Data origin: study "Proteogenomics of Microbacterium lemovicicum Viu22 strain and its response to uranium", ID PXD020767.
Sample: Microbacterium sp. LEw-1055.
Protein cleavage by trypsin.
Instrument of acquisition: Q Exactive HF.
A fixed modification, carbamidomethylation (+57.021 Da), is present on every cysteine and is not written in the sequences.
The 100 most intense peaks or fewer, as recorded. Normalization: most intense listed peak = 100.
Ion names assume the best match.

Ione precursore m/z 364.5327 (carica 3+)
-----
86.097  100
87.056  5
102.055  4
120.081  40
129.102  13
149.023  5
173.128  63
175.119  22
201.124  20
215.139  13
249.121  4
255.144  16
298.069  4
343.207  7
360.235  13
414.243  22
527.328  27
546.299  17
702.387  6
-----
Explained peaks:
86.097: Imm-L/I
102.055: Imm-E
120.081: Imm-F
175.119: y1
215.139: a2
343.207: y3-NH3
360.235: y3
546.299: b5
702.387: y7
Possible identities: {"LEFGVADGKR": "90%"}
Elemental formula: C48H78N14O15
Calculated mass: 1090.5771 Da
Precursor mass error: -0.8 ppm
Matched intensity: 55%